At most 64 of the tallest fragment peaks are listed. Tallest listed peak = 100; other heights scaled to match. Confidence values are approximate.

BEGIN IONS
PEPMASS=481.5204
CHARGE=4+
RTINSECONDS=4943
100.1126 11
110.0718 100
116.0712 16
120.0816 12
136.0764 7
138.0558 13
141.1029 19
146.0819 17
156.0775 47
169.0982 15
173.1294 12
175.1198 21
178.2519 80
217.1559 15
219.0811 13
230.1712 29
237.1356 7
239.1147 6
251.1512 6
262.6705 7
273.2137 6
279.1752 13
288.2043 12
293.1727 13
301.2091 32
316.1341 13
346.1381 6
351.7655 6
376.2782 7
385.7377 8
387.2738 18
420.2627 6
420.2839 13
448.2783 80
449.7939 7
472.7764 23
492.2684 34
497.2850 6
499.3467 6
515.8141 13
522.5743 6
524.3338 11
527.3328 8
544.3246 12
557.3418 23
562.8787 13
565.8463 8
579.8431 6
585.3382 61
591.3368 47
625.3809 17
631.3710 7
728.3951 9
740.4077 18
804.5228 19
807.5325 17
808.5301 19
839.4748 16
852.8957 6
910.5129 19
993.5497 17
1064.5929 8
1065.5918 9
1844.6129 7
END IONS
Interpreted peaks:
175.1198 → y1 +R
288.2043 → y2 +L
387.2738 → y3 +V
524.3338 → y4 +H
262.6705 → y4++
625.3809 → y5 +T
740.4077 → y6 +D
839.4748 → y7 +V
910.5129 → y8 +A
301.2091 → b1 +(tmt)-A
448.2783 → b2 +F
585.3382 → b3 +H
293.1727 → b3++
993.5497 → y9-CH4SO
1064.5929 → y10-CH4SO
273.2137 → a1
420.2839 → a2
557.3418 → a3
141.1029 → int(PA-CO)
169.0982 → int(PA)
219.0811 → int(AM(ox))
237.1356 → int(HV)
239.1147 → int(TH)
251.1512 → int(HI)
316.1341 → int(PAM(ox))
110.0718 → Imm-H
120.0816 → Imm-F
230.1712 → tag ion
1065.5918 → y10-CH4SO iso1
Putative peptide: (tmt)-AFHIPAM(ox)AVDTHVLR, probability 90%; or (tmt)-AFHIP(ox)AMAVDTHVLR, probability 10%
The site of the modification is ambiguous.
Elemental formula: C84[13C]4H140N23[15N]O22S
Calculated monoisotopic mass: 1922.0399 Da
Matched intensity: 54%
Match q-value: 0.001
Organism: Desulfitobacterium hafniense
Termini: one end was not made by the enzyme
Stretches of unproven order: I4-M7

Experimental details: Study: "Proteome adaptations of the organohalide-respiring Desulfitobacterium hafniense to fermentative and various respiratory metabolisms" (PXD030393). The sample material stems from Desulfitobacterium hafniense DCB-2. Experimental condition: strain: DCB-2; material: cells; extract: OFF-Gel peptide fraction; fraction: 10. Proteolytic enzyme: trypsin. Instrument used: Orbitrap Fusion Lumos. Fragmentation used: HCD.